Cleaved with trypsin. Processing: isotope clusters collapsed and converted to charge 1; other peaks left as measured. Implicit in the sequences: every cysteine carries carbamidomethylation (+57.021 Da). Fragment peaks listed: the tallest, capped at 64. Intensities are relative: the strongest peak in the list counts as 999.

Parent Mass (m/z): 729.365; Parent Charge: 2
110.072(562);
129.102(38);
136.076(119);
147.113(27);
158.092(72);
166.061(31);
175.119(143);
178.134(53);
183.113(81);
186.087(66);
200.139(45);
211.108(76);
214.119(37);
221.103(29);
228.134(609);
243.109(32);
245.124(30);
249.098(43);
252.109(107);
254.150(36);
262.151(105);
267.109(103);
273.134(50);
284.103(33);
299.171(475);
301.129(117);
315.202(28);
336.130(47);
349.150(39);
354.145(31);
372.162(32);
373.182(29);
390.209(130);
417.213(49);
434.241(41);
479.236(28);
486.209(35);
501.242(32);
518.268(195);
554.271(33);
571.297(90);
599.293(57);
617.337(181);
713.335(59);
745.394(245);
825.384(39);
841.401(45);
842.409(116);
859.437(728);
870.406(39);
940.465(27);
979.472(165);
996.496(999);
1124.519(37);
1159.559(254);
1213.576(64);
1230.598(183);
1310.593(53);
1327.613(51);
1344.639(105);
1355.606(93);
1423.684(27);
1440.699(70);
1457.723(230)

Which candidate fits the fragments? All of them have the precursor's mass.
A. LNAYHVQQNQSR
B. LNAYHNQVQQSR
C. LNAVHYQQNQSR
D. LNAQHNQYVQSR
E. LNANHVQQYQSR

LNAYHNQVQQSR, labeled B. Per candidate, the matched b and y ions number 11 for A, 17 for B, 8 for C, 8 for D and 8 for E.

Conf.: 0.99
Fragment assignments:
  175.119 y1 +R
  262.151 y2 +S
  390.209 y3 +Q
  518.268 y4 +Q
  617.337 y5 +V
  745.394 y6 +Q
  859.437 y7 +N
  996.496 y8 +H
  1159.559 y9 +Y
  1230.598 y10 +A
  1344.639 y11 +N
  228.134 b2 +LN
  299.171 b3 +A
  599.293 b5 +YH
  713.335 b6 +N
  841.401 b7 +Q
  940.465 b8 +V
  158.092 y1-NH3
  245.124 y2-NH3
  373.182 y3-NH3
  501.242 y4-NH3
  842.409 y7-NH3
  979.472 y8-NH3
  1213.576 y10-NH3
  1327.613 y11-NH3
  211.108 b2-NH3
  200.139 a2
  571.297 a5
  1457.723 parent
  186.087 internal-NA
  243.109 internal-NQ
  252.109 internal-HN
  273.134 internal-YH-CO
  301.129 internal-YH
  349.150 internal-NAY
  479.236 internal-HNQV
  486.209 internal-NAYH
  110.072 H immonium
  136.076 Y immonium